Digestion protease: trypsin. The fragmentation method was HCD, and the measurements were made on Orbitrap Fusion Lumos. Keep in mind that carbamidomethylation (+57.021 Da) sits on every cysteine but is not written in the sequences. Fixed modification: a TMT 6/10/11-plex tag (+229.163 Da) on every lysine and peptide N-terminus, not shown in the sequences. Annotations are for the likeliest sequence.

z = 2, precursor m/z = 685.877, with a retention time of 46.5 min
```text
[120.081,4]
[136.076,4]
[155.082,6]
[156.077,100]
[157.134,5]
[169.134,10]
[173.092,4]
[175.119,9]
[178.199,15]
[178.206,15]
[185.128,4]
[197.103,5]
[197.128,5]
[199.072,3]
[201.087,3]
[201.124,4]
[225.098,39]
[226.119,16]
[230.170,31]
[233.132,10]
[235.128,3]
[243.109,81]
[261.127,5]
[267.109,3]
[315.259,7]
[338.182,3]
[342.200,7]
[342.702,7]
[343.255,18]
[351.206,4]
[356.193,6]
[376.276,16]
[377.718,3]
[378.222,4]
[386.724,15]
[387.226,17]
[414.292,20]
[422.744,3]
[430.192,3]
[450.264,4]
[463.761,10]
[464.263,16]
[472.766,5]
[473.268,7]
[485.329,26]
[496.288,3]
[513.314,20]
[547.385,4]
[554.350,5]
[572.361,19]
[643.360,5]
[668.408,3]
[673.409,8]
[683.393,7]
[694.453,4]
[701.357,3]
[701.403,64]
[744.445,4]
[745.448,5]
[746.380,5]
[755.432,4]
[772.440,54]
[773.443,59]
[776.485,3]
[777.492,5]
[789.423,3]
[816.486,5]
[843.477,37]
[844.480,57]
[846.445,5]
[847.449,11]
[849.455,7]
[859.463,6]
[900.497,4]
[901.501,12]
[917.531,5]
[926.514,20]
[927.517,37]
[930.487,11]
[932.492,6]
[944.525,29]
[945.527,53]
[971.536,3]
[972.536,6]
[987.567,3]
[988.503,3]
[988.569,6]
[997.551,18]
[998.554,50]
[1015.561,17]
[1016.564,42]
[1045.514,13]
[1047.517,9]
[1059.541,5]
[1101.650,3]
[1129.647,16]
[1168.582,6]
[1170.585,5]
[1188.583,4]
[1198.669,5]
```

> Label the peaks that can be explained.
y1 at 156.077; y2 at 243.109; b5 at 701.403; b6 at 772.440; y2-H2O at 225.098; b7 at 843.477; tag ion at 230.170; b8 at 944.525; b3 at 485.329; b8-H2O at 926.514; b2 at 414.292; b4 at 572.361; b9-H2O at 997.551; b1 at 343.255; b9 at 1015.561; a5 at 673.409; b5-H2O at 683.393; a1 at 315.259; internal-AT-H2O at 155.082; y3 at 356.193; internal-AI-CO at 157.134; b4-H2O at 554.350; a6 at 744.445; internal-AI at 185.128; internal-AT at 173.092; internal-IS at 201.124; internal-EA at 201.087; a9 at 987.567; y3-H2O at 338.182

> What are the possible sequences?
LAASEAATAISH [0.99]

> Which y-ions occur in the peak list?
y1, y2 and y3.

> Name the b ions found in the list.
b1, b2, b3, b4, b5, b6, b7, b8 and b9.

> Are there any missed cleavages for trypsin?
It has none.